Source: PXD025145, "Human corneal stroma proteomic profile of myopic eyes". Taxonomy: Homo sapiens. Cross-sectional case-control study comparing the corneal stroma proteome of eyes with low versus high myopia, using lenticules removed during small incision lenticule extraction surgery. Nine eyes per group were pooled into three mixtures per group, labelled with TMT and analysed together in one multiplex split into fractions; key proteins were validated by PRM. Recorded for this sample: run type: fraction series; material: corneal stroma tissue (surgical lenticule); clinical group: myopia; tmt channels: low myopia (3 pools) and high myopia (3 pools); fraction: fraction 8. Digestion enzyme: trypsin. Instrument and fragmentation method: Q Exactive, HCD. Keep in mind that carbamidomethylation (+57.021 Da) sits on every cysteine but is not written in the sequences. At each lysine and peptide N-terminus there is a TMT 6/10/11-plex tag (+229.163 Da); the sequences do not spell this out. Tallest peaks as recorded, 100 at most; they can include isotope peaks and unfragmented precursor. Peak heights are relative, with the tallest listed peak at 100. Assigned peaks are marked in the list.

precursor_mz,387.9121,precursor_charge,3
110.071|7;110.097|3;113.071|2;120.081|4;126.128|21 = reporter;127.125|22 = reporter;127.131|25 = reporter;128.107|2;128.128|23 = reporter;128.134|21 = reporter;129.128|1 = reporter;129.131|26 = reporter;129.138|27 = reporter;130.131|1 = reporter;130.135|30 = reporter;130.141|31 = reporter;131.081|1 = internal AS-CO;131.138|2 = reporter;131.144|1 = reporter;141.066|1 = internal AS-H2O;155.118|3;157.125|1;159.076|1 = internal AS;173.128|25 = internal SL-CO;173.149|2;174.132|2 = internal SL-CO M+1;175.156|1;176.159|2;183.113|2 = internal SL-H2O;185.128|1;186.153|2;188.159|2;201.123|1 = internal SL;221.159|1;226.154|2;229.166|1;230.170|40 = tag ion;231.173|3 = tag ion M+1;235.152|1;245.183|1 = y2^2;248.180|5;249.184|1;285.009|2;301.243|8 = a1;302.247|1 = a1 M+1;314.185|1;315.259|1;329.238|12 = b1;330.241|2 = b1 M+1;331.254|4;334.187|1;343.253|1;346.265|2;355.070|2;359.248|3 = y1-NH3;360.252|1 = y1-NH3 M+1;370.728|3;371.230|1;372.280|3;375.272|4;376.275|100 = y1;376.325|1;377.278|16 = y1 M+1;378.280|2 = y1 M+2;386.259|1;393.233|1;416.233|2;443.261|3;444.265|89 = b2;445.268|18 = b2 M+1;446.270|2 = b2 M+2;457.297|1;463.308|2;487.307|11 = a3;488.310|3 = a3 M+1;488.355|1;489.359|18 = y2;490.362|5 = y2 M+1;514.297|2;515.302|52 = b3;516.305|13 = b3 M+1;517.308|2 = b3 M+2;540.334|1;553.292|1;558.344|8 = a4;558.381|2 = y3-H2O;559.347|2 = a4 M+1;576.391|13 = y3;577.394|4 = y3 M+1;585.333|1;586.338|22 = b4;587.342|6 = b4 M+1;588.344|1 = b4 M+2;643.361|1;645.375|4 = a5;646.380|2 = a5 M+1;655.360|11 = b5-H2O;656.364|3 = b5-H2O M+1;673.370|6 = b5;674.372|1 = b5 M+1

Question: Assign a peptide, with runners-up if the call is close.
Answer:
- VDAASLK (confidence 0.98)

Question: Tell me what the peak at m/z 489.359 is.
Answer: m/z 489.359: y2, the last 2 residues (LK), charge 1+.

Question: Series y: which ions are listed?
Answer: y1, y2 and y3.

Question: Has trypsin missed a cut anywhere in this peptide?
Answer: No missed cleavages.

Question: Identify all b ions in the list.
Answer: b1, b2, b3, b4 and b5.